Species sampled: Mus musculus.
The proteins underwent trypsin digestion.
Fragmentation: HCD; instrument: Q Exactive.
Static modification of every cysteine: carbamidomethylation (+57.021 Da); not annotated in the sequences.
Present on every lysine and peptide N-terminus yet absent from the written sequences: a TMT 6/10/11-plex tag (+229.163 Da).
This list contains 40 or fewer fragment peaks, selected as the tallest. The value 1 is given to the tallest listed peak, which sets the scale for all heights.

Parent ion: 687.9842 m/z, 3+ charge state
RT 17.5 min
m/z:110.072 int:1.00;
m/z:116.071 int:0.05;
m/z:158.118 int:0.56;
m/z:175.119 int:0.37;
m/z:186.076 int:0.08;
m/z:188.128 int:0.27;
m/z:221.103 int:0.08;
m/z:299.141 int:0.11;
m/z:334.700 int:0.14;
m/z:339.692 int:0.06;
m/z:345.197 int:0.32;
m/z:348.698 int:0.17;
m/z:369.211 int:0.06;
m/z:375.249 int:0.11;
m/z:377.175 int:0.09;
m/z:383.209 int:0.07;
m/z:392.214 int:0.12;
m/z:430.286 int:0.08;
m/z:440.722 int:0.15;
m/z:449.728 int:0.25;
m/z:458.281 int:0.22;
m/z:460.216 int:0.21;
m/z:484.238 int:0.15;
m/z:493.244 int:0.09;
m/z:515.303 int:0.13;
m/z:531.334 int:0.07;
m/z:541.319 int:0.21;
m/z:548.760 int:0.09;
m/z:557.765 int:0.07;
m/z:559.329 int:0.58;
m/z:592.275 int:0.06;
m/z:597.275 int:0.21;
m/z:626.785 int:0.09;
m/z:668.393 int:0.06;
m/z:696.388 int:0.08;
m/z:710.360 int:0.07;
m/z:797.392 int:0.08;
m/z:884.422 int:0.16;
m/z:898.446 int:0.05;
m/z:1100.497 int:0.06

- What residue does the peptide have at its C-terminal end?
  Arginine [R].

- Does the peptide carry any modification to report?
  Yes, the following: oxidation on M13.

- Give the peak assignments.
  175.119,y(1) +R
377.175,y(3) +SD
345.197,b(1) +D
458.281,b(2) +L
559.329,b(3) +T
696.388,b(4) +H
348.698,b(4)(2+)
392.214,b(5)(2+) +S
898.446,b(6) +D
449.728,b(6)(2+)
493.244,b(7)(2+) +S
557.765,b(8)(2+) +E
460.216,y(4)-CH4SO
597.275,y(5)-CH4SO
710.360,y(6)-CH4SO
797.392,y(7)-CH4SO
884.422,y(8)-CH4SO
1100.497,y(10)-CH4SO
541.319,b(3)-H2O
339.692,b(4)-H2O(2+)
383.209,b(5)-H2O(2+)
440.722,b(6)-H2O(2+)
484.238,b(7)-H2O(2+)
548.760,b(8)-H2O(2+)
592.275,b(9)-H2O(2+)
430.286,a(2)
531.334,a(3)
668.393,a(4)
110.072,H immonium

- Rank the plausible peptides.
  {"DLTHSDSESSLHM[Oxidation]SDR": "99%"}

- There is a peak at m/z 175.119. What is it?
  m/z 175.119 is identified as y(1), representing the last residue (R), charge 1+.

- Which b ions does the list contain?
  b1, b2, b3, b4, b5, b6, b7 and b8.

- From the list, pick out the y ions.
  y1 and y3.

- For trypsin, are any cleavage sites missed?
  None present.